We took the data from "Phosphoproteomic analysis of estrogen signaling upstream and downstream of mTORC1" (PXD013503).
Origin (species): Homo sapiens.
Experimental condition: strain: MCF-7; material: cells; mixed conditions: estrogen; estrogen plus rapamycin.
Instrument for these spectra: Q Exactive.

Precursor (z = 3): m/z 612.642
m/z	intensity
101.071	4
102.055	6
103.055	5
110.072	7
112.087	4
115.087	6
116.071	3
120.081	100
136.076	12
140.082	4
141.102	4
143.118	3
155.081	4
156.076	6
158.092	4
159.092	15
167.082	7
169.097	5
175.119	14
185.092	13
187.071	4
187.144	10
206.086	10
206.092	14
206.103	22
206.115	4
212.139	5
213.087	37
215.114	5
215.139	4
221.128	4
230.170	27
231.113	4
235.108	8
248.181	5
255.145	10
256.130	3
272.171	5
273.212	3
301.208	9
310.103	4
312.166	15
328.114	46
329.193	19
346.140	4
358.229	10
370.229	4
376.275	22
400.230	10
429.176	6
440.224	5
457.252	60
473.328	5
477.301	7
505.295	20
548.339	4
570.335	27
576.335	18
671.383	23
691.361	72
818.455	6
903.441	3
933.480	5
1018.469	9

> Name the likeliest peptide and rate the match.
1. [+229.1629]-AGFADPDDFTLGAGPR, probability 99%

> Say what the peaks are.
imm(F) at 120.081, b5 at 691.361, y5 at 457.252, internal-DPD at 328.114, internal-DP at 213.087, cleaved tag at 230.170, y6 at 570.335, y7 at 671.383, b3 at 505.295, y3 at 329.193, b4 at 576.335, y3-NH3 at 312.166, y1 at 175.119, internal-DP-CO at 185.092, y2-NH3 at 255.145, b2 at 358.229, y4 at 400.230, internal-TL-CO at 187.144, b1 at 301.208, b8 at 1018.469, a3 at 477.301, y8 at 818.455, y5-NH3 at 440.224, y9 at 933.480, y2 at 272.171, y1-NH3 at 158.092, internal-AD at 187.071, a4 at 548.339, internal-TL at 215.139, internal-GP at 155.081, imm(R-NH3) at 112.087, b7 at 903.441, a1 at 273.212

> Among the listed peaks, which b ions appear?
b1, b2, b3, b4, b5, b7 and b8.

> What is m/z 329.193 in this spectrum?
Assignment for m/z 329.193: y3, i.e. the last 3 residues (GPR), charge 1+.

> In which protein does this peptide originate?
Protein FAM83H (FAM83H, Q6ZRV2), residues 481 to 496.

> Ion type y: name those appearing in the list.
y1, y2, y3, y4, y5, y6, y7, y8 and y9.